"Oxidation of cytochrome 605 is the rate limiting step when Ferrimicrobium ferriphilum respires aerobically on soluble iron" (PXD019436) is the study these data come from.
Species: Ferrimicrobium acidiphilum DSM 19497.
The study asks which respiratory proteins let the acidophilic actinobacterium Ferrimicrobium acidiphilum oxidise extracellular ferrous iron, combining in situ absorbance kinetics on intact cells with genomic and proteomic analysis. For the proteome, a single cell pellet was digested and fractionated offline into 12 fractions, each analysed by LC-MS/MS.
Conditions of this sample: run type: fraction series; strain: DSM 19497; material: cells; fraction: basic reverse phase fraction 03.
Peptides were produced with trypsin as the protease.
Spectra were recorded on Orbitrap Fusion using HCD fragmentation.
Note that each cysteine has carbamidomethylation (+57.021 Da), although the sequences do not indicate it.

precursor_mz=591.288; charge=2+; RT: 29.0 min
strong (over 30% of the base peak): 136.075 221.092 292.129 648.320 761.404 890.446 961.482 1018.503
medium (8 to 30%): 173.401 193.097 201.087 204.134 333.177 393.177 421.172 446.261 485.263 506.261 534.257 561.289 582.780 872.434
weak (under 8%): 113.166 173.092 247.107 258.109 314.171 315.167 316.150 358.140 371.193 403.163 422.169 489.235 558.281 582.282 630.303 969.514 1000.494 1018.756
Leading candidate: YGAQ[+0.9840]ISDLEGK, probability 0.99
Modified residues: deamidation on Q4
Chemical formula: C51H80N12O20
Explained intensity: 94%
Bond coverage: 9 of 10
Species: Ferrimicrobium acidiphilum
Observed mass: 1180.561 Da
Order not fixed by the main ion series: G10-K11
Fragment annotation: 136.08 (immonium Y); 173.09 (internal AQ[+0.9840]-CO); 193.10 (a2); 201.09 (internal AQ[+0.9840]); 204.13 (y2); 221.09 (b2); 258.11 (internal GAQ[+0.9840]); 292.13 (b3); 314.17 (internal AQ[+0.9840]I); 315.17 (y3-H2O); 316.15 (y3-NH3); 333.18 (y3); 371.19 (internal GAQ[+0.9840]I); 393.18 (a4); 403.16 (b4-H2O); 421.17 (b4); 446.26 (y4); 506.26 (a5); 534.26 (b5); 561.29 (y5); 582.28 (precursor-H2O++); 582.78 (precursor-NH3++); 630.30 (y6-H2O); 648.32 (y6); 761.40 (y7); 872.43 (y8-H2O); 890.45 (y8); 961.48 (y9); 1000.49 (y10-H2O); 1018.50 (y10)